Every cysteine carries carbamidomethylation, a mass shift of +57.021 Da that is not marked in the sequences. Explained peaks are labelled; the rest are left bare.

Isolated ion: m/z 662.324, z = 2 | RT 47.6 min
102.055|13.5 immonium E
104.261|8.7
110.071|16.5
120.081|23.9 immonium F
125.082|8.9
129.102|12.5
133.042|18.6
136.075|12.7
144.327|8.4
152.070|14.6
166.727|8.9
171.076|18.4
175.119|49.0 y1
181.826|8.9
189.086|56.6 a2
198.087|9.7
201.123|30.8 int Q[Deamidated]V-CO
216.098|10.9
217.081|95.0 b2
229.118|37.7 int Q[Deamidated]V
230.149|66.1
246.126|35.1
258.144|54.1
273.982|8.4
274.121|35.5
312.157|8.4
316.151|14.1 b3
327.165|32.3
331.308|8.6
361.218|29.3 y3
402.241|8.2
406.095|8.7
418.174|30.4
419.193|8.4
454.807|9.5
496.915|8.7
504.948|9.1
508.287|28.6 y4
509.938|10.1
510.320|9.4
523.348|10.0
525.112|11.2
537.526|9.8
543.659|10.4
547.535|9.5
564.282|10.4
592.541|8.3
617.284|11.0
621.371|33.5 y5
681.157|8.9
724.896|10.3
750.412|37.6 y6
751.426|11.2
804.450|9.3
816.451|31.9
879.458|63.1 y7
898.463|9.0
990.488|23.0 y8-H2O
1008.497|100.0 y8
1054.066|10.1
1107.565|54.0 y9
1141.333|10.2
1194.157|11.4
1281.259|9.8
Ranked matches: {"SQ[Deamidated]VEEELFSVR": "almost certain, 99%"}
Share of listed intensity explained: 49%
Backbone bonds with an ion: 8 of 10
From protein: Plectin (PLEC, Q15149)
Position in protein: 2361-2371
Measured neutral mass: 1322.633 Da
Residues whose order the peaks leave open: S1-Q2, S9-V10

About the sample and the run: This one is from Homo sapiens. The sample: clinical group: histologically normal; time: adult; material: liver; extract: basic reversed-phase peptide fractionation; method: basic reversed-phase fractionation, LTQ Orbitrap Velos; fraction: 12. The proteins had been digested by trypsin. Dissociation method: HCD.